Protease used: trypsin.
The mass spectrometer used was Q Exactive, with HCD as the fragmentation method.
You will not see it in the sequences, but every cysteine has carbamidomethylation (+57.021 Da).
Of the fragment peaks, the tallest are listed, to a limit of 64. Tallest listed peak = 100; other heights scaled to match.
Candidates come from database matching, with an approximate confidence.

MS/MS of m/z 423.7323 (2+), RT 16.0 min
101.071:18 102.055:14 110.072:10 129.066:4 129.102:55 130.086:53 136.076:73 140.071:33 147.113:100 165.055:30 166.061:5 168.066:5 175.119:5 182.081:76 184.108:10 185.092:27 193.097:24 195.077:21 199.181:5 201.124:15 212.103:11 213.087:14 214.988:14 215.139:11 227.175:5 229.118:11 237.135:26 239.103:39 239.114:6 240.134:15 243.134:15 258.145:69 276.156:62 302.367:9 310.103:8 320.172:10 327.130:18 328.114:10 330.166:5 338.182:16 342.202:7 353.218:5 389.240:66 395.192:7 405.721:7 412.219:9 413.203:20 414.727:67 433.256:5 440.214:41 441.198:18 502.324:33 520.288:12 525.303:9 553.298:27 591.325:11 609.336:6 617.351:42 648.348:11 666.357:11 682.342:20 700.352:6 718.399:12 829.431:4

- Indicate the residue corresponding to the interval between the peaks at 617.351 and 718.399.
  The residue matching the gap of 101.048 is threonine (T), residue mass 101.048.

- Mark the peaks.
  [(147.113, "y1+"), (258.145, "y2-H2O+"), (414.727, "parent-H2O++"), (389.240, "y3+"), (276.156, "y2+"), (129.102, "y1-H2O+"), (130.086, "y1-NH3+"), (617.351, "y5+"), (440.214, "b4-H2O+"), (502.324, "y4+"), (553.298, "b5-H2O+"), (682.342, "b6-H2O+"), (441.198, "b4-NH3+"), (327.130, "b3-H2O+"), (101.071, "a1+"), (243.134, "internal LE"), (201.124, "internal DL-CO"), (102.055, "imm E"), (213.087, "b2-NH3+"), (718.399, "y6+"), (229.118, "internal DL"), (215.139, "internal LE-CO"), (212.103, "b2-H2O+"), (328.114, "b3-NH3+"), (342.202, "internal DLL"), (700.352, "b6+"), (199.181, "internal LL-CO"), (227.175, "internal LL"), (330.166, "internal TDL")]

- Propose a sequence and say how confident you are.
  QTDLLEK, 99%

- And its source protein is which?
  Uncharacterized protein (C3928_11695, A0A2S6EX11), residues 235 to 241 (other genes whose proteins hold it: 5).

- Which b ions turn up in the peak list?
  b6.

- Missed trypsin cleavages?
  Count: 0.